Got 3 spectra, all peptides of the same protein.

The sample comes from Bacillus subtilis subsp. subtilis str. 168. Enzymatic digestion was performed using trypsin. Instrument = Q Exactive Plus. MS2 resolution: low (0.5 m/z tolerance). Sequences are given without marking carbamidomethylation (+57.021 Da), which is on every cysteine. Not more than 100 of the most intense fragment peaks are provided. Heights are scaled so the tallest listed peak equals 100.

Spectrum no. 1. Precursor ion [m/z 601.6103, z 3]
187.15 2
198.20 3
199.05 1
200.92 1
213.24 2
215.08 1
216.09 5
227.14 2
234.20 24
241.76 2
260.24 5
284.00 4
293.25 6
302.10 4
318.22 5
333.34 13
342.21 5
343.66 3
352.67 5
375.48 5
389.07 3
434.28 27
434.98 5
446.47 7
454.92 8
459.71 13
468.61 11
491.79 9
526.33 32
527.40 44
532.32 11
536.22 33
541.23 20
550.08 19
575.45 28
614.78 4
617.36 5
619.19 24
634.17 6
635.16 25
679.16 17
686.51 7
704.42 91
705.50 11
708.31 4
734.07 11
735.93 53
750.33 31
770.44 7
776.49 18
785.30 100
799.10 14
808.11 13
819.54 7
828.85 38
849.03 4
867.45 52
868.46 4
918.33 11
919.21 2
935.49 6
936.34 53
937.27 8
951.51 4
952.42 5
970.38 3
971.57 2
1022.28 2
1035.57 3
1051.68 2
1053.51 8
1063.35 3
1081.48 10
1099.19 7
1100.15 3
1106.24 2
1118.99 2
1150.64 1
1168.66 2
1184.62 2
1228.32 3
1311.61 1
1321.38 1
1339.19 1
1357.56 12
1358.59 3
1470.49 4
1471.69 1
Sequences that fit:
- TSAEM(+15.99)VDWYEELVSK	very high
Identified fragments: b13++ = 785.30 | y6 = 704.42 | b12++ = 735.93 | b8 = 936.34 | y7 = 867.45 | y8++ = 527.40 | b14++ = 828.85 | b5 = 536.22 | b7 = 750.33 | y5 = 575.45 | y7++ = 434.28 | b6 = 635.16 | y2 = 234.20 | b9-H2O++ = 541.23 | b9++ = 550.08 | b13-H2O++ = 776.49 | b11++ = 679.16 | y13-H2O++ = 799.10 | y13++ = 808.11 | b8-H2O++ = 459.71 | y3 = 333.34 | b11 = 1357.56 | y6 iso1 = 705.50 | b8-H2O = 918.33 | b8++ = 468.61 | b9-H2O = 1081.48 | y8 = 1053.51 | b8 iso1 = 937.27 | y4 = 446.47 | b6-H2O = 617.36 | y6++ = 352.67 | b3 = 260.24 | y2-H2O = 216.09 | b10++ = 614.78 | y7 iso1 = 868.46 | y8-H2O = 1035.57 | b11 iso1 = 1358.59 | b4 = 389.07 | y9 = 1168.66 | b8-H2O iso1 = 919.21

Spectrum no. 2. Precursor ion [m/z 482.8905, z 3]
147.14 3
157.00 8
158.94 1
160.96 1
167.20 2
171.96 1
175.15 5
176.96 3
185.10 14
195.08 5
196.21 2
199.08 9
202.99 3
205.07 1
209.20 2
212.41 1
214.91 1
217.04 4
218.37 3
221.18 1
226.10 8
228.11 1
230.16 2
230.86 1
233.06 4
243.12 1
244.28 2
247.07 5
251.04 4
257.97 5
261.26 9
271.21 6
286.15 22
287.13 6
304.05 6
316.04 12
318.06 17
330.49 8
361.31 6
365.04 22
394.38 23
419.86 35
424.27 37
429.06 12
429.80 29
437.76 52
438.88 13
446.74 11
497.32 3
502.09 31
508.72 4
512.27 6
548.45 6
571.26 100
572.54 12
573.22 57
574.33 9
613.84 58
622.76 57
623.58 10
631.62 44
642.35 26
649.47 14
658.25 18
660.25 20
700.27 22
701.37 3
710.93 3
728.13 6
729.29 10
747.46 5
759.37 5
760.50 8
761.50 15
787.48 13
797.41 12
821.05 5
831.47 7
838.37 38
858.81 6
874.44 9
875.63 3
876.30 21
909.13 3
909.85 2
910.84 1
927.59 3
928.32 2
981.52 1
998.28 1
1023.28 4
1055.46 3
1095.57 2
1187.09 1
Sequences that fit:
- LAMDAASSEFYNK	very high
Identified fragments: y4 = 571.26 | b6 = 573.22 | y11-H2O++ = 622.76 | y7++ = 437.76 | y11++ = 631.62 | y3 = 424.27 | b5 = 502.09 | b9-H2O++ = 429.80 | y6++ = 394.38 | b8-H2O++ = 365.04 | y4++ = 286.15 | y5 = 700.27 | b9 = 876.30 | b7 = 660.25 | y12-H2O++ = 658.25 | b2 = 185.10 | b3 = 316.04 | b8-H2O = 729.29 | y2 = 261.26 | b6 iso1 = 574.33 | y7 = 874.44 | a2 = 157.00 | b10++ = 512.27 | y9++ = 508.72 | b10 = 1023.28 | y5 iso1 = 701.37 | y7 iso1 = 875.63 | y1 = 147.14

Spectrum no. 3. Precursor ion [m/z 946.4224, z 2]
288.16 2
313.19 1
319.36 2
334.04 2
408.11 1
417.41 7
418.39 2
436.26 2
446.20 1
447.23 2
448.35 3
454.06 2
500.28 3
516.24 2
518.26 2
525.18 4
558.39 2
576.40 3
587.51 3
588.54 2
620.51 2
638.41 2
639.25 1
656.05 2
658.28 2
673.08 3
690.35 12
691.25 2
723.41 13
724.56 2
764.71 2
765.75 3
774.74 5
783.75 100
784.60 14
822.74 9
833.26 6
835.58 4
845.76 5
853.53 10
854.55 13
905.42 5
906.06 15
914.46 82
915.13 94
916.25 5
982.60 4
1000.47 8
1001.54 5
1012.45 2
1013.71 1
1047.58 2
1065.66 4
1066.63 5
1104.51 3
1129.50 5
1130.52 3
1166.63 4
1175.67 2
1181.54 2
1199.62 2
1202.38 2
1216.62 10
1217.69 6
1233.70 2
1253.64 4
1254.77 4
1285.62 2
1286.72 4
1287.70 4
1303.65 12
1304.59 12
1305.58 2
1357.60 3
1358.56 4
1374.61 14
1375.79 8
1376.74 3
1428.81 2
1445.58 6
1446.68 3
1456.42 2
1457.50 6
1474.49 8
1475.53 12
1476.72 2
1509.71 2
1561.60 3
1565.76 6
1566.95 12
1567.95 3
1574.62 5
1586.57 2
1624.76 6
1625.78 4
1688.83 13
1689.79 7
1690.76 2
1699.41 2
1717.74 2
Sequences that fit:
- LAM(+15.99)DAASSEFYNKEDGK	very high
Identified fragments: y12 = 1374.61 | y15++ = 854.55 | y13++ = 723.41 | b15 = 1688.83 | y11 = 1303.65 | y11 iso1 = 1304.59 | y6 = 690.35 | y10 = 1216.62 | y7 = 853.53 | y12 iso1 = 1375.79 | y8 = 1000.47 | y10 iso1 = 1217.69 | y8 iso1 = 1001.54 | y9 = 1129.50 | y8-H2O = 982.60 | y12-NH3 = 1357.60 | y5 = 576.40 | y4 = 448.35 | y9 iso1 = 1130.52 | b5-H2O = 500.28 | b5 = 518.26 | y11-H2O = 1285.62 | y6 iso1 = 691.25 | b4 = 447.23 | b7-H2O = 658.28

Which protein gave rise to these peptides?
Enolase (eno, P37869).

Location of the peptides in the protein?
LAMDAASSEFYNK (239-251), LAMDAASSEFYNKEDGK (239-255), TSAEMVDWYEELVSK (266-280).

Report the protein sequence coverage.
Covered residues: 32/430 (7%).